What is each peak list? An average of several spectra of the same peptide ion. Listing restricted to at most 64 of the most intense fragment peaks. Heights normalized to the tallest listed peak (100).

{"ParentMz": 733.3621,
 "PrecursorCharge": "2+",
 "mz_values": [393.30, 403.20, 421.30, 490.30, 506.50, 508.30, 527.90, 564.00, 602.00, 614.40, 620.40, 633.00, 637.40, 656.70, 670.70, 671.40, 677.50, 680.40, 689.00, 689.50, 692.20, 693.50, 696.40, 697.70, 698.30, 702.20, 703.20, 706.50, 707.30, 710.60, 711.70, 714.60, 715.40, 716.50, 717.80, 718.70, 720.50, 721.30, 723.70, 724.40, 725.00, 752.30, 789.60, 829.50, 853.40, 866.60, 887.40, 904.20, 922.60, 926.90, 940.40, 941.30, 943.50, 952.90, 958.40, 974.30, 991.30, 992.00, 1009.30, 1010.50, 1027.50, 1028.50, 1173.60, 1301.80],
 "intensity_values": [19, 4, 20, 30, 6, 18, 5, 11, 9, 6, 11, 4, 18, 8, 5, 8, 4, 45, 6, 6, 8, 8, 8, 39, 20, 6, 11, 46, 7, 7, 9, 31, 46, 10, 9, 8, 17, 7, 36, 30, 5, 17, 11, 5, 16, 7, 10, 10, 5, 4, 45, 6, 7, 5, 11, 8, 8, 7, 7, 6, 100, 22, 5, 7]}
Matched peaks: 1027.50 y9, 940.40 y8, 490.30 y4, 724.40 precursor-H2O++, 1028.50 y9 13C, 421.30 b4-H2O, 508.30 b5-H2O, 637.40 y5, 752.30 y6, 853.40 y7, 564.00 y10++, 620.40 y11++ or y5-NH3, 958.40 b9-H2O, 696.40 b7-H2O, 941.30 y8 13C, 829.50 b8, 922.60 y8-H2O, 1173.60 b11-H2O, 403.20 y3
Sequences that fit:
* EPLVSSTDFSQQK, 99%
Modified residues: none; Theoretical neutral mass: 1464.7096 Da; Cleavages seen: 8 of 12; Order not fixed by the main ion series: E1-L3, Q11-K13

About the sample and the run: The sample was prepared from Schizosaccharomyces pombe. The method of fragmentation was CID. Fragments were measured at unit resolution, so match them within 0.5 m/z.